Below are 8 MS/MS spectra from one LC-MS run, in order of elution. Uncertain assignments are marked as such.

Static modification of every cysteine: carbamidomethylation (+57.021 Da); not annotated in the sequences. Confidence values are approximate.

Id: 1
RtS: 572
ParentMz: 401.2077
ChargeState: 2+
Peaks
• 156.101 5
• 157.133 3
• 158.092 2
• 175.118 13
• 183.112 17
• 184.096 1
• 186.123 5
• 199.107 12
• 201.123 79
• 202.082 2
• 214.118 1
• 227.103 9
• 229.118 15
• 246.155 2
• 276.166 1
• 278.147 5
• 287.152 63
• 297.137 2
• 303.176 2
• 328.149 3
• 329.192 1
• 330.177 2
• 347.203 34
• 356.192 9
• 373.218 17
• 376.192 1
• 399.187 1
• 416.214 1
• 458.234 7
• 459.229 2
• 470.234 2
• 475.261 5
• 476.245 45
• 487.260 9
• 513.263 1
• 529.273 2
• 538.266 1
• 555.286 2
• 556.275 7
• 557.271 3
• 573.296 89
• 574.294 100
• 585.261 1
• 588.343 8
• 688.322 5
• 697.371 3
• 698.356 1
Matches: {"LDPETAR": "99%"}
Backbone bonds with an ion: 6 of 6 | Protein match: Protein SOP4 (SOP4, P39543) | Species: Saccharomyces cerevisiae | Measured neutral mass: 800.401 Da
Labelled peaks: y(1)-NH3 (158.092), y(1) (175.118), int PE-CO (199.107), a(2) (201.123), int PE (227.103), b(2) (229.118), y(2) (246.155), y(5)-H2O^2 (278.147), y(5)^2 (287.152), int PET (328.149), y(3)-H2O (329.192), y(3)-NH3 (330.177), y(3) (347.203), int PETA (399.187), y(4)-H2O (458.234), y(4) (476.245), y(5)-H2O (555.286), y(5)-NH3 (556.275), y(5) (573.296), y(6) (688.322)

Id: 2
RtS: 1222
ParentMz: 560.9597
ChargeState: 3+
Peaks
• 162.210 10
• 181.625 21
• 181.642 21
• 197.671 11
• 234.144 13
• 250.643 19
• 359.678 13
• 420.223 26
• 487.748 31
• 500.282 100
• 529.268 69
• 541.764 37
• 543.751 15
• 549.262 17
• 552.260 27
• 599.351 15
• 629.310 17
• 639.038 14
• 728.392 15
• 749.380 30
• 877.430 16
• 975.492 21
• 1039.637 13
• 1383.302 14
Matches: {"KYEHAPLNEVPVER": "90%"}
Backbone bonds with an ion: 5 of 13 | Protein match: ULP1-interacting protein 4 (UIP4, Q08926) | Species: Saccharomyces cerevisiae | Measured neutral mass: 1679.857 Da
Labelled peaks: y(4)^2 (250.643), b(7)^2 (420.223), y(4) (500.282), b(9)^2 (541.764), y(5) (599.351), b(5) (629.310), y(6) (728.392)

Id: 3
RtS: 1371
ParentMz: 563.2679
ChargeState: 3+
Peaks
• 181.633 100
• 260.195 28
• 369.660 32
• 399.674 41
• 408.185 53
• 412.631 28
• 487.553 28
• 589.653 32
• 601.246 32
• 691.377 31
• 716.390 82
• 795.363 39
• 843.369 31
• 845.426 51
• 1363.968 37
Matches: {"VNEHDTFENNEVLK": "60%"}
Measured neutral mass: 1686.782 Da
Labelled peaks: y(2) (260.195), y(6) (716.390), b(7) (843.369), y(7) (845.426)

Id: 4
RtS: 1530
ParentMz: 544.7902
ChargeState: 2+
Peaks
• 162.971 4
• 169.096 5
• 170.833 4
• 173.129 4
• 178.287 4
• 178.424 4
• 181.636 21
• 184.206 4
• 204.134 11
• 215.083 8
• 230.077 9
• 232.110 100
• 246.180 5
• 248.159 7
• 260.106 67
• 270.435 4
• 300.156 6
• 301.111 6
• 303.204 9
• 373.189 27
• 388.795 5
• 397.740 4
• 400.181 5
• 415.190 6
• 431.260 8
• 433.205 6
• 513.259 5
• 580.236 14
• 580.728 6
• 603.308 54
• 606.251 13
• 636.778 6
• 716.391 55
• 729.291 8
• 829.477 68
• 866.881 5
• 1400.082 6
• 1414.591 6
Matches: {"CVIIGDGAVGK": "99%"}
Backbone bonds with an ion: 6 of 10 | Protein match: GTP-binding protein RHO5 (RHO5, P53879) | Species: Saccharomyces cerevisiae | Measured neutral mass: 1087.566 Da
Labelled peaks: y(2) (204.134), int GDG (230.077), a(2) (232.110), b(2) (260.106), int GDGA (301.111), y(3) (303.204), b(3) (373.189), y(5) (431.260), y(7) (603.308), y(8) (716.391), y(9) (829.477)

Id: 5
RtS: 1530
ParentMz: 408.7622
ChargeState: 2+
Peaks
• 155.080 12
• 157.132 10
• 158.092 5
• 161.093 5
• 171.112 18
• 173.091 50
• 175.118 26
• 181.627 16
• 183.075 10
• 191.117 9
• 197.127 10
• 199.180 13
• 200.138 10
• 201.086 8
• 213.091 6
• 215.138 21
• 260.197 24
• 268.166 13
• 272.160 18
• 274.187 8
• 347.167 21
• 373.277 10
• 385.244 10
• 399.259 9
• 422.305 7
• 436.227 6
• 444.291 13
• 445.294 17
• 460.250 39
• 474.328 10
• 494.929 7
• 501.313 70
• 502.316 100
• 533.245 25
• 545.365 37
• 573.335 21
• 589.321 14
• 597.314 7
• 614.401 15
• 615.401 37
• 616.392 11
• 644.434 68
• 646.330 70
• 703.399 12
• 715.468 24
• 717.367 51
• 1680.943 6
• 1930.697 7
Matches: {"TAVATLLK": "99%"}
Backbone bonds with an ion: 6 of 7 | Protein match: Structural maintenance of chromosomes protein 3 (SMC3, P47037) | Species: Saccharomyces cerevisiae | Measured neutral mass: 815.510 Da
Labelled peaks: b(2)-H2O (155.080), b(2) (173.091), y(2) (260.197), b(3) (272.160), y(3) (373.277), int VATL (385.244), int ATLL (399.259), y(4) (474.328), y(5) (545.365), y(6) (644.434), y(7) (715.468)

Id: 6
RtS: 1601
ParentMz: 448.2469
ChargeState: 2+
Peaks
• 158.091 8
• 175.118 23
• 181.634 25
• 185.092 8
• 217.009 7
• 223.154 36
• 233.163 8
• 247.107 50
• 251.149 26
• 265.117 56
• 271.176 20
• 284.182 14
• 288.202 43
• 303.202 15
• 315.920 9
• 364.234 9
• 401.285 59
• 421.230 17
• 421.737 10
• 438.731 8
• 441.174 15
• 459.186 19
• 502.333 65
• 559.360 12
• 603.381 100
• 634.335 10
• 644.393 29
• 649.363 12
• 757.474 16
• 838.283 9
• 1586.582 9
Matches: {"EYTTLLR": "99%"}
Backbone bonds with an ion: 5 of 6 | Protein match: Ino eighty subunit 5 (IES5, P40060) | Species: Saccharomyces cerevisiae | Measured neutral mass: 894.479 Da
Labelled peaks: y(1)-NH3 (158.091), y(1) (175.118), a(2) (265.117), y(2)-NH3 (271.176), y(2) (288.202), y(3) (401.285), y(4) (502.333), y(5) (603.381)

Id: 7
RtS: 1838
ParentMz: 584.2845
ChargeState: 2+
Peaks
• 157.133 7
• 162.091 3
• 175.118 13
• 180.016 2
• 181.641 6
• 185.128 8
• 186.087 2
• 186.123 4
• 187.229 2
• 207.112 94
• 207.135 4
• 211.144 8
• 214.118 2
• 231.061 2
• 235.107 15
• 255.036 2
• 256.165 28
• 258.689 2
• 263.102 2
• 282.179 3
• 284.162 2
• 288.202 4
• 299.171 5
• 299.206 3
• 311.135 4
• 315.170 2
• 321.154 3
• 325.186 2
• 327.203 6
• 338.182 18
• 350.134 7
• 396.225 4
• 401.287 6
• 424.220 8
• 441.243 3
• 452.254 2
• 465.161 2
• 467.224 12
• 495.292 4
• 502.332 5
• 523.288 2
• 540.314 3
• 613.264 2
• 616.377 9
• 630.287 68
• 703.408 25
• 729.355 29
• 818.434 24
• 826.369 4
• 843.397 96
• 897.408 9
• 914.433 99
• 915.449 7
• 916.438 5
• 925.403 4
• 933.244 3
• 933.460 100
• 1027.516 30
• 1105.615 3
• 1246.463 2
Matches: {"FSDDPKTTTR": "90%"}
Backbone bonds with an ion: 4 of 9 | Protein match: Serine/threonine-protein kinase MEC1 (MEC1, P38111) | Species: Saccharomyces cerevisiae | Measured neutral mass: 1166.554 Da
Labelled peaks: y(1) (175.118), a(2) (207.112), b(2) (235.107), int PKT (327.203), b(3) (350.134), b(4) (465.161), y(6) (703.408), y(7) (818.434), y(8)-H2O (915.449), y(8)-NH3 (916.438), y(8) (933.460)

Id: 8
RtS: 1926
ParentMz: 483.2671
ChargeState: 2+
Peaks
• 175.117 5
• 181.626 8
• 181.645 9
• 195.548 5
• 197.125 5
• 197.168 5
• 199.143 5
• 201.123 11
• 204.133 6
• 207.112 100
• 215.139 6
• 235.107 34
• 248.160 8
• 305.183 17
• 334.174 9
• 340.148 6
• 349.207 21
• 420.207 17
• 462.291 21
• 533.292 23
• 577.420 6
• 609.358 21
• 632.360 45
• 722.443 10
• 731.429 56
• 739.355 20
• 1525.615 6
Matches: {"SFVVLDTGK": "99%"}
Backbone bonds with an ion: 6 of 8 | Protein match: Transcription factor SKN7 (SKN7, P38889) | Species: Saccharomyces cerevisiae | Measured neutral mass: 964.520 Da
Labelled peaks: int VV (199.143), y(2) (204.133), a(2) (207.112), b(2) (235.107), y(3) (305.183), b(3) (334.174), y(4) (420.207), y(5) (533.292), y(6) (632.360), y(7) (731.429)
Looks chimeric with: EDLFITTK, 2+, precursor 483.76. Ions: y(2) (248.160), y(3) (349.207), y(4) (462.291), y(5) (609.358), y(6) (722.443)

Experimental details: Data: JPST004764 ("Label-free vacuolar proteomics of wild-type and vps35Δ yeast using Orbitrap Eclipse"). Species sampled: Saccharomyces cerevisiae. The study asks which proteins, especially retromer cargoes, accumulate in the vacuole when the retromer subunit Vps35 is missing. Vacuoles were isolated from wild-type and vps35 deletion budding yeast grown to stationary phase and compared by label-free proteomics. Vacuole isolation from stationary-phase cells; digestion with the Preomics iST kit; label-free DDA on an Orbitrap Eclipse with FAIMS (-45/-65 V); Proteome Discoverer search against UniProt yeast, 1% FDR. The sample: strain: BY4741; material: isolated vacuoles; genotype: vps35 deletion; time: stationary phase. Proteins were proteolysed with trypsin. How were the spectra acquired? On Orbitrap Eclipse, using HCD.